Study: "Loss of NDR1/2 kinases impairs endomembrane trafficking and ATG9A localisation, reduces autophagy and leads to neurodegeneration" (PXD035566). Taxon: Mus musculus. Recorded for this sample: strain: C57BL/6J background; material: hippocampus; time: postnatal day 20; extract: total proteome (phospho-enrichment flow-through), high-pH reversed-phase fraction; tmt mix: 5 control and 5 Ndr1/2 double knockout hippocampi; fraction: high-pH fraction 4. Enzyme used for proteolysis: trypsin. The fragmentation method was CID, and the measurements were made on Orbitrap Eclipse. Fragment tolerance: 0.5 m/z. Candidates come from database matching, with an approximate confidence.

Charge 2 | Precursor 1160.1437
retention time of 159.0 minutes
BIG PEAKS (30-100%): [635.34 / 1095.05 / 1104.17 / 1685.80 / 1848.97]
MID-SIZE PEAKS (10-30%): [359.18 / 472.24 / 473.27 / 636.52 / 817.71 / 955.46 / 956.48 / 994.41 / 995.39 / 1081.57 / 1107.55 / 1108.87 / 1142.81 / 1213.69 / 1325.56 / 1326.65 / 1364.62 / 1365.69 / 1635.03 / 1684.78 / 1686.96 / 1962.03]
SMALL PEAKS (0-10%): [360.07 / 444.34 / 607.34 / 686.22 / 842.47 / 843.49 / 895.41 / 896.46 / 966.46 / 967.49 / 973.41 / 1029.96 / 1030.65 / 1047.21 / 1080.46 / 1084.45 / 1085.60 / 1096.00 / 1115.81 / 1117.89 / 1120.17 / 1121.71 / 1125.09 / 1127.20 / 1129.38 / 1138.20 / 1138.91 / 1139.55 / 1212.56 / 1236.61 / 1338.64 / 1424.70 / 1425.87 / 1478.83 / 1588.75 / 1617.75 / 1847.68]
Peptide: [+229.1629]-EIYPYVIQELRPTLNEL
Confidence: 0.99
Molecular formula: C105[13C]4H172N23[15N]O31 | Calculated mass: 2318.2725 Da | Precursor error: +0.2 ppm | Share of listed intensity explained: 43% | Bond coverage: 12 of 16 | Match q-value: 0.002 | Protein: Cytochrome c oxidase subunit 5A, mitochondrial (Cox5a, P12787) | Position in protein: 117-133 | Residues whose order the peaks leave open: P4-Y5, P12-N15
Peaks accounted for: 635.34 -> b3+ | 1095.05 -> b16++ | 1684.78 -> y14+ | 472.24 -> b2+ | 955.46 -> y8+ | 636.52 -> b3+ iso1 | 956.48 -> y8+ iso1 | 359.18 -> b1+ | 1107.55 -> b7+ | 994.41 -> b6+ | 1325.56 -> y11+ | 817.71 -> b11++ | 1364.62 -> b9+ | 895.41 -> b5+ | 1425.87 -> y12+ iso1 | 607.34 -> a3+ | 444.34 -> a2+ | 842.47 -> y7+ | 1424.70 -> y12+ | 1212.56 -> y10+ | 896.46 -> b5+ iso1 | 1084.45 -> y9+ | 966.46 -> a6+ | 843.49 -> y7+ iso1 | 686.22 -> y6+ | 360.07 -> b1+ iso1 | 1029.96 -> b15++